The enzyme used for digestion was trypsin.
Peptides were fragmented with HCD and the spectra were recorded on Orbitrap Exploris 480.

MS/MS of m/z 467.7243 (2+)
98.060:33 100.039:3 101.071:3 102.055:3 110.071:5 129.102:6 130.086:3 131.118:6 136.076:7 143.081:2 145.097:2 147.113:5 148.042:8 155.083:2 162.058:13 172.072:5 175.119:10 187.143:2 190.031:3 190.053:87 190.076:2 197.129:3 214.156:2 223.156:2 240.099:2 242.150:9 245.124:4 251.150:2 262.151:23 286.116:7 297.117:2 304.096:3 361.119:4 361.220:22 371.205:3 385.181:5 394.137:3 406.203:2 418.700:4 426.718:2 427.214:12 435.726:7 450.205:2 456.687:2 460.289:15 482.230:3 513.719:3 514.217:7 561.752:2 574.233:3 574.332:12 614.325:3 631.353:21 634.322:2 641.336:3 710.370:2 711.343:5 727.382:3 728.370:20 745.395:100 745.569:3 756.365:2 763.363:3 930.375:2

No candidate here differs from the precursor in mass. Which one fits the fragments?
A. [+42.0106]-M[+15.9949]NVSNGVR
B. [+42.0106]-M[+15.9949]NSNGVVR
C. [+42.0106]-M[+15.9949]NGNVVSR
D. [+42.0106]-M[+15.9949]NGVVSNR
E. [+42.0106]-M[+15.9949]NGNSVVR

[+42.0106]-M[+15.9949]NGNVVSR, listed as C. Matched b and y ions: 5 for A, 5 for B, 11 for C, 7 for D and 8 for E.

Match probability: 99%
Peak identities: 162.058 = a1, 172.072 = int. NG, 175.119 = y1, 190.053 = b1, 240.099 = b2-CH4SO, 245.124 = y2-NH3, 262.151 = y2, 286.116 = int. NGN, 297.117 = b3-CH4SO, 304.096 = b2, 361.119 = b3, 361.220 = y3, 385.181 = int. NGNV, 435.726 = prec-CH4SO^2, 460.289 = y4, 574.233 = b5, 574.332 = y5, 614.325 = y6-NH3, 631.353 = y6, 727.382 = y7-H2O, 728.370 = y7-NH3, 745.395 = y7